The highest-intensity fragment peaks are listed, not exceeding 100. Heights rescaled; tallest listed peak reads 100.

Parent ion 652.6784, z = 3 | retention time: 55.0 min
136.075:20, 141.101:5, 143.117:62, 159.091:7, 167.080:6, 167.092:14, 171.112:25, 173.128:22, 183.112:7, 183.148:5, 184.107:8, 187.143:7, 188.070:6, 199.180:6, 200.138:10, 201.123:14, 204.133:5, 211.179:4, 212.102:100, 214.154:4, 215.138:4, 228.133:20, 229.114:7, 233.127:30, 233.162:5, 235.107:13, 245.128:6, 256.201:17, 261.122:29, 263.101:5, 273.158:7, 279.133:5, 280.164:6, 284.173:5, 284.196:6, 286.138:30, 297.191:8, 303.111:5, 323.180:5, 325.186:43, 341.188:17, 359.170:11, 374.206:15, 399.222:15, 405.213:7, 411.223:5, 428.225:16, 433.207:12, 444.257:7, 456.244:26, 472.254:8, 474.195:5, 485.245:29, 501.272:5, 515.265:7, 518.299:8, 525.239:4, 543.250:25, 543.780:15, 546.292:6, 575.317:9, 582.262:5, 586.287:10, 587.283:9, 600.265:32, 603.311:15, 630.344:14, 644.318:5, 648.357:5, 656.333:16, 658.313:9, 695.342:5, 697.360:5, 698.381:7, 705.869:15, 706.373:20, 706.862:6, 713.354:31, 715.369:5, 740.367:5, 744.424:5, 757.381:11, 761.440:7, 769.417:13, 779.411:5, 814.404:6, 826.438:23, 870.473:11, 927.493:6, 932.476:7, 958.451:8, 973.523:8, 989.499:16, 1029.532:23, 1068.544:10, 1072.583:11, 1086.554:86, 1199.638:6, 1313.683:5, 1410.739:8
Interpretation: LGLDFPNLPYLIDGSH(cam)K
Reliability: 55%
Alternatives: LGLDFPNLPYLIDGSHK(cam) (15%)
Measured neutral mass: 1955.013 Da
Peaks accounted for for the first candidate: [(136.075, "imm. Y"), (143.117, "a2"), (171.112, "b2"), (256.201, "a3"), (284.196, "b3"), (286.138, "internal GLD"), (323.180, "y2-H2O"), (325.186, "internal PNL"), (341.188, "y2"), (359.170, "internal FPN"), (374.206, "internal LPY"), (399.222, "b4"), (405.213, "y7-NH3(2+)"), (428.225, "y3"), (433.207, "internal GLDF"), (472.254, "internal FPNL"), (474.195, "internal DFPN"), (485.245, "y4"), (518.299, "a5"), (543.780, "y9(2+)"), (546.292, "b5"), (582.262, "y5-H2O"), (600.265, "y5"), (695.342, "y6-H2O"), (697.360, "y12-NH3(2+)"), (698.381, "internal PNLPYL"), (705.869, "y12(2+)"), (706.373, "y12(2+) 13C"), (713.354, "y6"), (740.367, "b7-NH3"), (757.381, "b7"), (779.411, "y13(2+)"), (826.438, "y7"), (870.473, "b8"), (989.499, "y8"), (1068.544, "y9-H2O"), (1086.554, "y9"), (1199.638, "y10"), (1313.683, "y11"), (1410.739, "y12")]

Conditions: Recorded for this sample: genotype: wild type; material: liver. The proteins underwent trypsin digestion. Tandem mass spectra were obtained by HCD.